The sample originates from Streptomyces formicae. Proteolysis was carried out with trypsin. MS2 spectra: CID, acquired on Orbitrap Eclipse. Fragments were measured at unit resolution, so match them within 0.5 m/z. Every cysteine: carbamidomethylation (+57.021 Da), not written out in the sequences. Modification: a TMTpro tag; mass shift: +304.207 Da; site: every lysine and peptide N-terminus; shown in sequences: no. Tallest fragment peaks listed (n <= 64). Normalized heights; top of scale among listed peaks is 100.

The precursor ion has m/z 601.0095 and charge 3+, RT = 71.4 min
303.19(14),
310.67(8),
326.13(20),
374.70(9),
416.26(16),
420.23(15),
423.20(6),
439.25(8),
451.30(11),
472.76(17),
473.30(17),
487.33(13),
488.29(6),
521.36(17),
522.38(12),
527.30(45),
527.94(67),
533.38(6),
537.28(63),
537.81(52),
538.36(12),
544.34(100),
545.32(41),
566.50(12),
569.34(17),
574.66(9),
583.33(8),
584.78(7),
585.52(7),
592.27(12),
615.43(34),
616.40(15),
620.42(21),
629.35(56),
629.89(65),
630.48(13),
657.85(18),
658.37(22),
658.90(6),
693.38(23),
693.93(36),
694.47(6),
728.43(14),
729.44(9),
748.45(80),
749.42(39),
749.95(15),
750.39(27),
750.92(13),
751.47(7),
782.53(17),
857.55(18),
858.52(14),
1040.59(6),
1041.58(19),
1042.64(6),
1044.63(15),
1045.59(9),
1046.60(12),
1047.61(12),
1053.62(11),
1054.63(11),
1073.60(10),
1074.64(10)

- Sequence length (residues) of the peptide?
  Peptide length = 14 residues.

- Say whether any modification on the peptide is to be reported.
  No reportable modification.

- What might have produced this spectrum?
  SEVQPVEIAGALQR
P(correct): 0.99
Also possible: n/a

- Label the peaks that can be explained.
  303.19 -> y2 | 416.26 -> y3 | 423.20 -> b5++ | 487.33 -> y4 | 488.29 -> y4 isotope | 521.36 -> b2 | 527.30 -> y10++ | 537.28 -> b7++ | 544.34 -> y5 | 545.32 -> y5 isotope | 584.78 -> b8-H2O++ | 615.43 -> y6 | 616.40 -> y6 isotope | 620.42 -> b3 | 629.35 -> b9++ | 657.85 -> b10++ | 693.38 -> b11++ | 728.43 -> y7 | 729.44 -> y7 isotope | 748.45 -> b4 | 749.42 -> b4 isotope | 749.95 -> b12++ | 857.55 -> y8 | 1053.62 -> y10 | 1073.60 -> b7

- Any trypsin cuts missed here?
  Zero missed sites.

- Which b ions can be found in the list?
  b2, b3, b4, b5, b7, b9, b10, b11 and b12.